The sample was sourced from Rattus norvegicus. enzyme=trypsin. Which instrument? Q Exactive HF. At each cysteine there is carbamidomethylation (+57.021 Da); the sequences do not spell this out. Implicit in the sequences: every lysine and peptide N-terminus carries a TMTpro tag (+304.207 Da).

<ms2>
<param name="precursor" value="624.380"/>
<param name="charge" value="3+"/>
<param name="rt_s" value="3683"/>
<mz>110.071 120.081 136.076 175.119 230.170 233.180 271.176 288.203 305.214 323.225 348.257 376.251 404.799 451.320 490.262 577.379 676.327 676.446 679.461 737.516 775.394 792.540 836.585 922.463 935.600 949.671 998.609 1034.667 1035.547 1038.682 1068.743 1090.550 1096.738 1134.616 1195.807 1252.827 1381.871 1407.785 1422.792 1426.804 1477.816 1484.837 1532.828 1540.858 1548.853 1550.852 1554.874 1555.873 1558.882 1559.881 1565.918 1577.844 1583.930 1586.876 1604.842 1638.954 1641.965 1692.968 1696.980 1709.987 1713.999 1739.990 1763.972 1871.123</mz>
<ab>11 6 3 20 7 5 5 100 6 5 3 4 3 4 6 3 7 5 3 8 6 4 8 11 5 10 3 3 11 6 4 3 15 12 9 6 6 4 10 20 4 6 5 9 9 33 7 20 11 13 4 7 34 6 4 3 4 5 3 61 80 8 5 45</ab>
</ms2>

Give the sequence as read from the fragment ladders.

The precursor's neutral mass is 1870.118 Da, given m/z 624.380 and charge 3+.

Reading from the C-terminal end, the y series starts at water plus a proton (19.018):
y1 175.119: +156.101 = R
y2 288.203: +113.084 = L/I
y4 490.262: +202.059 = a mass that would fit A + M, or D + S
y 676.327: +186.065 = a mass that would fit W, or A + D, or E + G
y 775.394: +99.067 = V
y 922.463: +147.069 = F
y 1035.547: +113.084 = L/I
y 1134.616: +99.069 = V
End of the y ladder to MH+: 736.51 = K(+304.21) with the terminal +304.21

b series, read from the N-terminus, beginning at a proton (1.007):
b1 737.516: +736.509 = K(+304.21) with the terminal +304.21
b2 836.585: +99.069 = V
b3 949.671: +113.086 = L/I
b4 1096.738: +147.067 = F
b5 1195.807: +99.069 = V
b6 1252.827: +57.020 = G
b7 1381.871: +129.044 = E
b9 1583.930: +202.059 = a mass that would fit A + M, or D + S
From: last b ion; to: whole peptide (MH+ - H2O); difference: 269.18 = a mass that would fit L/I + R

That gives KVLFVGE<202.059>LR; these steps do not settle the rest. L = Leu or Ile.

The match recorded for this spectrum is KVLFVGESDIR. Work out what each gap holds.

Gap 202.059 -> SD (202.059)
Total: 1870.117 Da calculated, 1870.118 Da from the precursor.

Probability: 0.99
Assigned peaks: 175.119 is y1+, 288.203 is y2+, 490.262 is y4+, 676.327 is y6+, 775.394 is y7+, 922.463 is y8+, 1035.547 is y9+, 1134.616 is y10+, 737.516 is b1+, 836.585 is b2+, 949.671 is b3+, 1096.738 is b4+, 1195.807 is b5+, 1252.827 is b6+, 1381.871 is b7+, 1583.930 is b9+, 271.176 is y2-NH3+, 1565.918 is b9-H2O+, 1068.743 is a4+, 1871.123 is precursor+, 120.081 is F immonium, 305.214 is tag ion